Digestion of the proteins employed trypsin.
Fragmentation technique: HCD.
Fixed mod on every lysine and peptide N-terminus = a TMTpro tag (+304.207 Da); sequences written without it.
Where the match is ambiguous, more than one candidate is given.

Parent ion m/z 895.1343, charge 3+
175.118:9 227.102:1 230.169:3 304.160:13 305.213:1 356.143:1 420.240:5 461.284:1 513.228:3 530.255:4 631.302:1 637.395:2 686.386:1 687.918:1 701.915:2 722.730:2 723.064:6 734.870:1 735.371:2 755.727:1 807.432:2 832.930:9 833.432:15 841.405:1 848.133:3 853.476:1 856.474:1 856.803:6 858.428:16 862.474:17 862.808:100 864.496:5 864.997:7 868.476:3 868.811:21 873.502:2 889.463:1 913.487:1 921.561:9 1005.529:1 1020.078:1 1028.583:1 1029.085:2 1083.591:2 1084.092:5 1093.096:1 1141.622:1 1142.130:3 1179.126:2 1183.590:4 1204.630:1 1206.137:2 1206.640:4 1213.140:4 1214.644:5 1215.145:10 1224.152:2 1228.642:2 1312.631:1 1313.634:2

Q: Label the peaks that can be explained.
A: p-H3PO4+++ 862.474, y7 858.428, y14++ M+1 833.432, y2 304.160, y1 175.118, y14++ 832.930, b3-H3PO4 921.561, b10-H3PO4++ M+1 864.997, b10-H3PO4++ 864.496, b1 420.240, y4 530.255, y10 1183.590, y4-NH3 513.228, b15-H3PO4++ M+1 1142.130, b13-H3PO4++ M+1 1029.085, y16-H3PO4++ 1083.591, b6-H3PO4++ 637.395, y11 M+1 1313.634, b7-H3PO4++ 701.915, y12++ M+1 735.371, p-NH3+++ 889.463, y11 1312.631, tag ion 305.213, b3-H3PO4++ 461.284, b13-H3PO4++ 1028.583, b6++ 686.386, y5 631.302, y7-NH3 841.405, y12++ 734.870, PEE internal 356.143, b15-H3PO4++ 1141.622, b10++ 913.487

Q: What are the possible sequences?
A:
#1 DKS[Phospho]PVREPIDNLTPEER (prob. 99%)